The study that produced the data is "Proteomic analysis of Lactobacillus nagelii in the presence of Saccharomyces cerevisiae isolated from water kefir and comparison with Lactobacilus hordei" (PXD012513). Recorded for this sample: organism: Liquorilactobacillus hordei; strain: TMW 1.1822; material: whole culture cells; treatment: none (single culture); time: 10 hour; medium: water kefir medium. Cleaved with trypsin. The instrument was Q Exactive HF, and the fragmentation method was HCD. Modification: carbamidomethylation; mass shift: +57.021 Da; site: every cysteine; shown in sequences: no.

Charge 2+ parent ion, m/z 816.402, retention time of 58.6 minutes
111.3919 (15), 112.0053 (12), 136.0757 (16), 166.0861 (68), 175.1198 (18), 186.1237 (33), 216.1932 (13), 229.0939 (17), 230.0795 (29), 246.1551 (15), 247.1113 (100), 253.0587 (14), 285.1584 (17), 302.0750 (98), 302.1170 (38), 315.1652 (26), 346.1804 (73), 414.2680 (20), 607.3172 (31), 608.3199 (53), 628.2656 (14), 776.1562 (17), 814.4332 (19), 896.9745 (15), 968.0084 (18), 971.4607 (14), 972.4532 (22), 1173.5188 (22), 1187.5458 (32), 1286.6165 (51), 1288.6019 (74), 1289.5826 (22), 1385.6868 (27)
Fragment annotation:
- y4+, 414.27
- y8+, 814.43
- y11+, 1173.52
- y12+, 1286.62
- y13+, 1385.69
- b2+, 247.11
- b3+, 346.18
- b9-H2O+, 972.45
Assignment: VM[Oxidation]VIDDETANNPVAK (prob. 90%)
PTMs: oxidation on M2
Calculated monoisotopic mass: 1630.7872 Da
Share of listed intensity explained: 32%
Bonds covered: 5 of 14
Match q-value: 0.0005
Protein's organism: Liquorilactobacillus hordei
Measured neutral mass: 1630.789 Da